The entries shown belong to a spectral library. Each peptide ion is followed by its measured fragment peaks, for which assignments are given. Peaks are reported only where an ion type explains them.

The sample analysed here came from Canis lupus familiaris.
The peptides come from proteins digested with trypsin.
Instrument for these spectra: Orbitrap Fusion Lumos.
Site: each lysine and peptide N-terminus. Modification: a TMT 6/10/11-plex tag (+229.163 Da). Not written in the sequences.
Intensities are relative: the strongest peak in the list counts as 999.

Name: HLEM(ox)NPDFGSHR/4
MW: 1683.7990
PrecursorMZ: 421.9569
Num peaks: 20
110.071 245 imm(H)
120.081 476 imm(F)
175.119 432 y1
184.118 74 b1++
213.087 203 int. PD
225.098 74 int. SH
230.170 999 whole tag
295.151 74 y2-NH3
312.178 133 y2
339.235 173 a1
367.229 863 b1
399.210 173 y3
456.232 512 y4
480.313 330 b2
603.301 318 y5
609.356 698 b3
692.395 125 b4-CH4SO
718.328 85 y6
756.391 389 b4
870.436 146 b5
Confidence: 99%

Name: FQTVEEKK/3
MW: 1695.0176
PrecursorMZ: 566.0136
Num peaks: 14
230.170 999 whole tag
349.244 132 a1
367.271 160 y2++
376.276 294 y1
377.238 178 b1
431.792 97 y3++
487.309 91 y4-H2O++
496.314 154 y4++
505.298 181 b2
606.345 150 b3
834.457 134 b5
991.618 125 y4
1191.739 124 y6
1319.792 130 y7
Confidence: 99%